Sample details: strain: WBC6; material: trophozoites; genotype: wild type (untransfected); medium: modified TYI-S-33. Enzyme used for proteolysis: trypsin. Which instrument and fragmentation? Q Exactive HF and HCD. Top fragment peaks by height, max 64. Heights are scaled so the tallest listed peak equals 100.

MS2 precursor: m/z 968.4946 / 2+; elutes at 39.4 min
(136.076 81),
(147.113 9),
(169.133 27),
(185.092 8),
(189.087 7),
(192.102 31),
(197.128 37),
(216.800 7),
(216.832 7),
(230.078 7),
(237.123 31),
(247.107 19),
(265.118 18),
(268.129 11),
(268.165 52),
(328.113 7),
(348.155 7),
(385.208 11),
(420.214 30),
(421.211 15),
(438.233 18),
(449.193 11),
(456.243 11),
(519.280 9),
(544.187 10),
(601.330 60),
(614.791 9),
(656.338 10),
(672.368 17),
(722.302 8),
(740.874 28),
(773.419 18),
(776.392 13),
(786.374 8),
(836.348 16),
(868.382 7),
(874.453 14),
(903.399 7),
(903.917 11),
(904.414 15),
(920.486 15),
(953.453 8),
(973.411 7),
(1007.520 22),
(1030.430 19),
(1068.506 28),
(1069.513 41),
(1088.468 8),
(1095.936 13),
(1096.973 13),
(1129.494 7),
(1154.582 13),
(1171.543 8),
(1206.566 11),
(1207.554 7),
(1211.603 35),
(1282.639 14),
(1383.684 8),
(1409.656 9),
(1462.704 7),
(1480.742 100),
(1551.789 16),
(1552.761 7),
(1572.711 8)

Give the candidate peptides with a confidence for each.
STPVAPTAGFSFTAPQTGAK [99%]

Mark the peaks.
y1: 147.11
b2: 189.09
b3-H2O: 268.13
PVA internal: 268.17
b4: 385.21
b5-H2O: 438.23
b5: 456.24
y6: 601.33
y7: 672.37
y15++: 740.87
y8: 773.42
y16++: 776.39
y18++: 874.45
y9: 920.49
y10: 1007.52
y11: 1154.58
y12: 1211.60
y13: 1282.64
y14: 1383.68
y15: 1480.74
y16: 1551.79

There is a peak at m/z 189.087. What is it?
The ion b2 accounts for m/z 189.087: the first 2 residues (ST), charge 1+.

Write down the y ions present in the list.
y1, y6, y7, y8, y9, y10, y11, y12, y13, y14, y15, y16 and y18.